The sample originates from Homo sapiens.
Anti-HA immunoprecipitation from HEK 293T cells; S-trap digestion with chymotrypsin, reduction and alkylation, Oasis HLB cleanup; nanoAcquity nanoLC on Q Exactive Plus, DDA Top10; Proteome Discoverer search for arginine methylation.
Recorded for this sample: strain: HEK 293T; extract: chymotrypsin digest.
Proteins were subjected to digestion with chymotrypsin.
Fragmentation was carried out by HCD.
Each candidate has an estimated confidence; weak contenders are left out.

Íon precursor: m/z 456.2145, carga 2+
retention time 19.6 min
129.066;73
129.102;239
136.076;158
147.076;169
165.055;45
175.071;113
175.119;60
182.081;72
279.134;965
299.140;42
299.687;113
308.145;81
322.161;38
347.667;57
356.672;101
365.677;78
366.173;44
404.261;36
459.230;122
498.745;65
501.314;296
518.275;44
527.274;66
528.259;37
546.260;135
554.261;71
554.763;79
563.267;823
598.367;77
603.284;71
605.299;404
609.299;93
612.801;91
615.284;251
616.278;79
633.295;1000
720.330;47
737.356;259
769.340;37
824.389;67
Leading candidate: SSQRSSPY, confident
PTMs: none; Organism: Homo sapiens; Measured neutral mass: 910.414 Da; Order taken from the database: none
Fragment annotation:
129.066;73 n/a
129.102;239 n/a
136.076;158 immonium Y
147.076;169 a2
165.055;45 n/a
175.071;113 b2
175.119;60 n/a
182.081;72 y1
279.134;965 y2
299.140;42 n/a
299.687;113 n/a
308.145;81 b6-H2O(2+)
322.161;38 n/a
347.667;57 n/a
356.672;101 b7-H2O(2+)
365.677;78 b7(2+)
366.173;44 n/a
404.261;36 n/a
459.230;122 b4
498.745;65 n/a
501.314;296 n/a
518.275;44 n/a
527.274;66 n/a
528.259;37 n/a
546.260;135 b5
554.261;71 n/a
554.763;79 n/a
563.267;823 n/a
598.367;77 n/a
603.284;71 n/a
605.299;404 a6
609.299;93 y5
612.801;91 n/a
615.284;251 b6-H2O
616.278;79 n/a
633.295;1000 b6
720.330;47 y6-NH3
737.356;259 y6
769.340;37 n/a
824.389;67 y7